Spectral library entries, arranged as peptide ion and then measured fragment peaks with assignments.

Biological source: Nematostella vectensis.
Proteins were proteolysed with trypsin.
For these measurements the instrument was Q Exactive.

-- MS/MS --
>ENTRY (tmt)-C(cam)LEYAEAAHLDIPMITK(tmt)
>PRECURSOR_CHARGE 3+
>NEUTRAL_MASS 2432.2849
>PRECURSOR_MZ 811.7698
mass/charge,Height,annotation
102.055,648,imm(E)
110.071,9999,imm(H)
120.081,514,
136.075,663,imm(Y)
140.047,189,
153.102,180,
175.118,649,
176.159,394,
181.108,508,int. AH-28
201.086,486,int. AE
201.105,314,int. PM-28
209.103,425,int. AH
223.154,337,int. HL-28
226.118,173,
229.100,606,int. PM
230.169,2605,intact tag
248.180,365,
251.149,602,int. HL
280.139,165,int. AAH
315.258,207,
342.184,200,int. IPM
343.253,307,
348.165,567,
366.176,1390,int. HLD
376.274,1849,y1
437.213,476,int. AHLD
477.322,2129,y2
479.259,249,int. HLDI
481.255,173,
489.358,186,
503.283,244,b2
508.250,339,
587.322,359,
590.405,1067,y3
632.325,1166,b3
661.370,213,
721.445,692,y4
779.392,478,
795.388,1387,b4
800.487,187,y5-18
817.498,176,
818.498,7074,y5
866.425,1835,b5
931.581,781,y6
967.476,213,a6
995.466,2427,b6
998.573,237,
1037.643,370,
1046.609,895,y7
1066.503,2607,b7
1109.548,216,a8
1111.653,217,
1137.540,3747,b8
1159.691,482,y8
1246.605,633,a9
1274.598,1645,b9
1281.716,202,
1387.685,328,b10
1465.816,169,
1466.832,477,
1484.695,173,b11-18
1502.709,4814,b11
1587.795,240,a12
1615.798,189,b12
Assignment confidence: very strong